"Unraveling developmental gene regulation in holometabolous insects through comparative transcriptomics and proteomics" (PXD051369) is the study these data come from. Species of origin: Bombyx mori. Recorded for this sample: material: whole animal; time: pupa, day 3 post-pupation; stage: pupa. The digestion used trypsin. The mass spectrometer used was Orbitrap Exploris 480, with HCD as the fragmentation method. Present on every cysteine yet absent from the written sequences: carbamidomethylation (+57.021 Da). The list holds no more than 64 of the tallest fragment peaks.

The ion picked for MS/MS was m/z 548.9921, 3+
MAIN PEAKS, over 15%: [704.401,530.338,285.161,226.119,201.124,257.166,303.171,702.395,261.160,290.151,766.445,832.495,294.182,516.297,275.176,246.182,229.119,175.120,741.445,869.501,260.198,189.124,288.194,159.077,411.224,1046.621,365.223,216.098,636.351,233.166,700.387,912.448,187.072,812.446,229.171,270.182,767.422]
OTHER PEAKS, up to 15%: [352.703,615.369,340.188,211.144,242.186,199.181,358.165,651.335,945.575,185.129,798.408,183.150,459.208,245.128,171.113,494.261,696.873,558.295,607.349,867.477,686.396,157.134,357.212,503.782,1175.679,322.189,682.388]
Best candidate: IKDLETLKPLEAFK (confidence 99%)
Mods: none
Bond coverage: 12 of 13
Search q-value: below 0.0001
Order not fixed by the main ion series: F13-K14
Explained peaks: b2 at 242.186; y2 at 294.182; b3-NH3 at 340.188; y6^2 at 352.703; b3 at 357.212; internal DLE at 358.165; y3 at 365.223; internal PLEA at 411.224; internal DLET at 459.208; y4 at 494.261; internal PLEAF at 558.295; y5 at 607.349; b6-H2O at 682.388; y6-H2O at 686.396; b6 at 700.387; y12^2 at 702.395; y6 at 704.401; y13^2 at 766.445; y7 at 832.495; y8 at 945.575; y9 at 1046.621; y10 at 1175.679